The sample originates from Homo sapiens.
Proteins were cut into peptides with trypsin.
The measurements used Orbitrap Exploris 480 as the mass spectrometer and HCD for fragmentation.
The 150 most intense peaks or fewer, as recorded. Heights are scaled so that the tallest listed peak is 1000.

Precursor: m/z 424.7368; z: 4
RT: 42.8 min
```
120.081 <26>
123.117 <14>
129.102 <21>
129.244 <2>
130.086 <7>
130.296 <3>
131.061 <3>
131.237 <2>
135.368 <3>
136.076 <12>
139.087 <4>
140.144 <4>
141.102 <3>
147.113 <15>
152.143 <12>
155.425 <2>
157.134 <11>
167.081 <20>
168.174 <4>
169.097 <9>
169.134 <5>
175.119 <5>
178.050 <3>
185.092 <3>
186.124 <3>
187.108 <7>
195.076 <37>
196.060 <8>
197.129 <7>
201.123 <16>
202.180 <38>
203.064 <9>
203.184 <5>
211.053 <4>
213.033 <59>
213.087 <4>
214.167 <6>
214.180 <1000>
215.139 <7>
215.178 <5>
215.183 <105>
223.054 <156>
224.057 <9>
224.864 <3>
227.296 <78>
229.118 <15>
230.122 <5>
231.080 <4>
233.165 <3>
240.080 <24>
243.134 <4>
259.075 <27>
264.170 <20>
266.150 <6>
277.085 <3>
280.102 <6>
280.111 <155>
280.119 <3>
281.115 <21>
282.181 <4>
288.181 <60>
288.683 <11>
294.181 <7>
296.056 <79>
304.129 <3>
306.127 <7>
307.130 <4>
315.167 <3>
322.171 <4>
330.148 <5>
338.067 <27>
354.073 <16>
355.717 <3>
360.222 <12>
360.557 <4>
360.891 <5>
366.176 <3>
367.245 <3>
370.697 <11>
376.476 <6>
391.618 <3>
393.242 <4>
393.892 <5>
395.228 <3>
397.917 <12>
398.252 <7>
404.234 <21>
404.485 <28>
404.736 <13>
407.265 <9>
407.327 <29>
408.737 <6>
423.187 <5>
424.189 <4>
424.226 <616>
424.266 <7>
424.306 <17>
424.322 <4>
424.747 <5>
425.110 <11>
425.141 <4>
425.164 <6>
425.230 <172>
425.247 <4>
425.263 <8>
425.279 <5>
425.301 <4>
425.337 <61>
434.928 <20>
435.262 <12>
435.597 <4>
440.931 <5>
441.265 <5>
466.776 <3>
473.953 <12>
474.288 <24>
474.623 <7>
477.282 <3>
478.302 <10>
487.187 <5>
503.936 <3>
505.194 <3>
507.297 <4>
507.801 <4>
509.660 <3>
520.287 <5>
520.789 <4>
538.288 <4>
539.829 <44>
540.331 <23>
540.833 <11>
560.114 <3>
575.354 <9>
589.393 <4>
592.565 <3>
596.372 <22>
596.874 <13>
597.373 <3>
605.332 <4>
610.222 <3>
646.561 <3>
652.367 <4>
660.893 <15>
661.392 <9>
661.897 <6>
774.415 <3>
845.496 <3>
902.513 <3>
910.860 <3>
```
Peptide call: EM[Oxidation]VELPLRHPALFK, probability 90%
Elemental formula: C78H126N20O20S
Theoretical neutral mass: 1694.9178 Da
Precursor error: +0.2 ppm
Bonds covered: 9 of 13
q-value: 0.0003
Protein's organism: Homo sapiens
Precursor neutral mass: 1694.918 Da
Order not shown by the fragments: E1-M2, P6-H9
Peak annotations: 147.113 y1, 294.181 y2, 407.265 y3, 478.302 y4, 575.354 y5, 288.181 y5 2+, 539.829 y9 2+, 360.222 y9 3+, 596.372 y10 2+, 397.917 y10 3+, 660.893 y11 2+, 440.931 y11 3+, 473.953 y12 3+, 355.717 y12 4+, 277.085 b2, 505.194 b4, 129.102 y1-H2O, 130.086 y1-NH3, 213.087 b2-CH4SO, 259.075 b2-H2O, 487.187 b4-H2O, 408.737 precursor-CH4SO 4+, 120.081 imm. F, 288.683 y5 2+ iso1, 360.557 y9 3+ iso1, 360.891 y9 3+ iso2, 398.252 y10 3+ iso1, 441.265 y11 3+ iso1, 540.331 y9 2+ iso1, 540.833 y9 2+ iso2, 596.874 y10 2+ iso1, 597.373 y10 2+ iso2, 661.392 y11 2+ iso1, 661.897 y11 2+ iso2